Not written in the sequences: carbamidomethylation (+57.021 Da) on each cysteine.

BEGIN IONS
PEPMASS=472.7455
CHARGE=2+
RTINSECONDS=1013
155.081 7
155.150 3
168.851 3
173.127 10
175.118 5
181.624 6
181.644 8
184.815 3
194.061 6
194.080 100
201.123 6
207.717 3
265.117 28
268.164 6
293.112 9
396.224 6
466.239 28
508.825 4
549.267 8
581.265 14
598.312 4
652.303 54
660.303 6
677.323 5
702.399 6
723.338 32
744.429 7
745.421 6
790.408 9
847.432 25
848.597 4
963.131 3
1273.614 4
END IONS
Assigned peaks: 549.267 y5; 677.323 y6 +Q; 790.408 y7 +L; 847.432 y8 +G; 155.081 b2 +PG; 268.164 b3 +L; 396.224 b4 +Q; 660.303 y6-NH3; 581.265 b6-NH3; 652.303 b7-NH3
Possible identities:
- PGLQAMAEK, 0.99
PTMs: none
Calculated monoisotopic mass: 943.4797 Da
Share of listed intensity explained: 33%
Source protein: Casein kinase II subunit beta (CKB1, P43639)
Location: 139-147
Organism: Saccharomyces cerevisiae
Stretches of unproven order: A5-K9

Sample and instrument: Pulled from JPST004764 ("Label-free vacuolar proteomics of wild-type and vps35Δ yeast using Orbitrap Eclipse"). The material is from Saccharomyces cerevisiae. Sample details: strain: BY4741; material: isolated vacuoles; genotype: vps35 deletion; time: stationary phase. Enzyme used for proteolysis: trypsin. Mass spectrometer: Orbitrap Eclipse. Fragmentation method: HCD.